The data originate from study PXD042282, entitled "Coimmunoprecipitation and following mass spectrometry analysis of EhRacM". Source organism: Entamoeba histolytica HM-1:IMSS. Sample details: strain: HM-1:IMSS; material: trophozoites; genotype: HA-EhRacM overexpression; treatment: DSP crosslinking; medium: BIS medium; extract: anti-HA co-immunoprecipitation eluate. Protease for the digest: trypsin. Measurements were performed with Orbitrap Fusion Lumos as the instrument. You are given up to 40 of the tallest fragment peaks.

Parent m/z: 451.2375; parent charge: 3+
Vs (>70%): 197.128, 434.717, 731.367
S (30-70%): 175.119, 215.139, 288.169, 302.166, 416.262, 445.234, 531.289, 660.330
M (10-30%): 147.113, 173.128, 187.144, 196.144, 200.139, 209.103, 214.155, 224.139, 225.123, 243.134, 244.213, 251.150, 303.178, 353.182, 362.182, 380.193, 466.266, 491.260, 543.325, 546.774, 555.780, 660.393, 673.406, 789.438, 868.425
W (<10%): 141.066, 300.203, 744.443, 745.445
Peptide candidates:
  QLELHAEDLQR [0.99]
Modifications: none | Calculated monoisotopic mass: 1350.6892 Da | Precursor mass error: +1.1 ppm | Matched intensity: 67% | Source protein: Cortexillin II, putative (EHI_103430, C4LVI7) | Location: 495-505 | Protein's organism: Entamoeba histolytica | Observed mass: 1350.691 Da | Residues the ladder does not order: Q1-L2
Marked peaks: 175.119 (y1), 303.178 (y2), 416.262 (y3), 531.289 (y4), 660.330 (y5), 731.367 (y6), 868.425 (y7), 434.717 (y7++), 491.260 (y8++), 555.780 (y9++), 546.774 (y9-H2O++), 224.139 (b2-H2O), 225.123 (b2-NH3), 353.182 (b3-H2O), 466.266 (b4-H2O), 302.166 (b5-H2O++), 214.155 (a2), 445.234 (parent-H2O+++), 209.103 (HA internal), 215.139 (LE-CO internal), 243.134 (LE internal), 251.150 (LH internal), 362.182 (ELH-H2O internal), 380.193 (ELH internal)